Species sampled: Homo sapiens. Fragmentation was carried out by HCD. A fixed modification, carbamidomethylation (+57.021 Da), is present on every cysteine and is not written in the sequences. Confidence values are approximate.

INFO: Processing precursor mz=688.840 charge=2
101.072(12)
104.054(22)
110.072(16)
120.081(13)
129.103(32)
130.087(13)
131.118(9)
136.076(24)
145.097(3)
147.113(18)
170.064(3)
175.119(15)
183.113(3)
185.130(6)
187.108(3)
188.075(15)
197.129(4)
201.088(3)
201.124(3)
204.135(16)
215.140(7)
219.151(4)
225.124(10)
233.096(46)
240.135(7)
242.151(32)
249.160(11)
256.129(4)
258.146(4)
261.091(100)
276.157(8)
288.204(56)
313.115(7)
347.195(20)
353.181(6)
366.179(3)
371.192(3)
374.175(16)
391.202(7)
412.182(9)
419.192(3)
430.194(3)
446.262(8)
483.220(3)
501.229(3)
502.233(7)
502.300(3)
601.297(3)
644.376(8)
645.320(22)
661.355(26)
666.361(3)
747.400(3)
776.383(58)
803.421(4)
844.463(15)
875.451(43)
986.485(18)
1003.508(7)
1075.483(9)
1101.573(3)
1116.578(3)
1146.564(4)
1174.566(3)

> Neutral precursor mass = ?
That works out to 1375.665 Da: (m/z − 1.00728) × 2.

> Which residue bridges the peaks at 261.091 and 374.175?
Observed difference: 113.084. Matching residue: leucine or isoleucine (L/I). Residue mass: 113.084.

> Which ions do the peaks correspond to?
101.072 Imm-Q
104.054 Imm-M
129.103 y1-H2O
130.087 y1-NH3
147.113 y1
183.113 int. TV-H2O
201.088 int. AE
201.124 int. TV
233.096 a2
242.151 int. IQ
258.146 y2-H2O
261.091 b2
276.157 y2
347.195 y3
353.181 int. EIQ-H2O
371.192 int. EIQ
374.175 b3
446.262 y4
502.233 b4
601.297 b5
661.355 y7
776.383 y8
875.451 y9
986.485 y10-NH3
1003.508 y10
1116.578 y11

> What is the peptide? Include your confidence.
MEIQVN[Deamidated]GGTVAEK
Conf.: 99%

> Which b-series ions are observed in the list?
b2, b3, b4 and b5.

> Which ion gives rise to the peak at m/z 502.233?
m/z 502.233 corresponds to b4, i.e. the first 4 residues (MEIQ), charge 1+.

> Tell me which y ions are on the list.
y1, y2, y3, y4, y7, y8, y9, y10 and y11.